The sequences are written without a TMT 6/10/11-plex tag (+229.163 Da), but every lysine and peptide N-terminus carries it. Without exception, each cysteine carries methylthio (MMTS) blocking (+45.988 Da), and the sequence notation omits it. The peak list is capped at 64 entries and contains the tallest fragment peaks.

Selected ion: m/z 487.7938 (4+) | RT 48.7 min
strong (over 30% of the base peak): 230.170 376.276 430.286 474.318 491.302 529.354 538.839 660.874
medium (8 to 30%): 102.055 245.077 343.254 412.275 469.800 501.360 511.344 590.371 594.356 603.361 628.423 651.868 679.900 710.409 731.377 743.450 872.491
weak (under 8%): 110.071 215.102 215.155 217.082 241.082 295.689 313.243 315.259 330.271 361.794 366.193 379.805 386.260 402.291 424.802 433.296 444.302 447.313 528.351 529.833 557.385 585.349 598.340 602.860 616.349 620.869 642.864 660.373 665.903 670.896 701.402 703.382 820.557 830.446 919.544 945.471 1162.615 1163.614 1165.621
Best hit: LSVVDQ(+0.98)EKVDK, probability 0.99
Calculated mass: 1947.1497 Da | Share of listed intensity explained: 85% | Bond coverage: 10 of 10 | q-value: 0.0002 | Order not fixed by the main ion series: none
Marked peaks: E immonium 102.055, internal VD 215.102, internal DQ(+0.98)-CO 217.082, intact tag 230.170, internal DQ(+0.98) 245.077, y3(2+) 295.689, a1 315.259, b1 343.254, y1 376.276, a2 402.291, b2-H2O 412.275, b2 430.286, y4(2+) 474.318, y2 491.302, a3 501.360, b3-H2O 511.344, b3 529.354, y5-H2O(2+) 529.833, y5(2+) 538.839, y3 590.371, y6-H2O(2+) 594.356, internal Q(+0.98)EK-H2O 598.340, y6(2+) 603.361, internal Q(+0.98)EK 616.349, b4 628.423, y7-H2O(2+) 651.868, y7(2+) 660.874, b8-H2O(2+) 670.896, b8(2+) 679.900, y8-H2O(2+) 701.402, y8(2+) 710.409, internal DQ(+0.98)EK 731.377, b5 743.450, b6 872.491

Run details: This sample is of Mus musculus origin. Sample details: strain: C57BL/6J; material: quadriceps muscle; extract: TiO2 phosphopeptide enrichment (acetyl-lysine flow-through); sex: female; mixed groups: young, aged, aged + Corylin, pooled reference. Proteolysis: trypsin. Spectra were acquired on Orbitrap Fusion Lumos.